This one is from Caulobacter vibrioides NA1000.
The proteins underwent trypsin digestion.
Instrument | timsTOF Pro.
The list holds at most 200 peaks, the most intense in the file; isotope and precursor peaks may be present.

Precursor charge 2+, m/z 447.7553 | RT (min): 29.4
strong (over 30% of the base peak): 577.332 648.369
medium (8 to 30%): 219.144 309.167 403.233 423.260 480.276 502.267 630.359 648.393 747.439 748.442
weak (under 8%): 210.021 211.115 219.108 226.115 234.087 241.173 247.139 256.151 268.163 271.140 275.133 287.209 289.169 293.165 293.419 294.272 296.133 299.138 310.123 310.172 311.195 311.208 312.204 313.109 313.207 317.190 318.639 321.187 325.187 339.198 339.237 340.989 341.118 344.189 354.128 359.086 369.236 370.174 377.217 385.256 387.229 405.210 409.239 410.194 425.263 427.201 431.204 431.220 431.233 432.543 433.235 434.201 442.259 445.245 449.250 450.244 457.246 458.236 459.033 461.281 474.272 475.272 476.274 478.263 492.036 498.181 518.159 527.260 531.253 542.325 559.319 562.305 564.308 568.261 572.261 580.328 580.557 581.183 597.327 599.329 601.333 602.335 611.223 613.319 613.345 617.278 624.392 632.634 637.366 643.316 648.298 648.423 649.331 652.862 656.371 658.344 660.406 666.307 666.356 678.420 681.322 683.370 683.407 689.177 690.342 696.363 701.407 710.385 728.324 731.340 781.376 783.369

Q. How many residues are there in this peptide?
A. Peptide length = 8 residues.

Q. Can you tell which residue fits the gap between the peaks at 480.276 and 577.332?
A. The peaks are 97.056 apart, matching proline (P) with residue mass 97.053.

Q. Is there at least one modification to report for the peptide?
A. Nope.

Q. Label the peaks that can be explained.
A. 423.260: y3 +LYK, 480.276: y4 +G, 577.332: y5 +P, 289.169: y5²⁺, 648.369: y6 +A, 747.439: y7 +V, 247.139: b2 +FV, 226.115: int APG, 268.163: int VAP, 325.187: int VAPG, 339.198: int APGL, 748.442: y7 iso1

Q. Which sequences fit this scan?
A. FVAPGLYK, probability 0.99

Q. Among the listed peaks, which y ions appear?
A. y3, y4, y5, y6 and y7.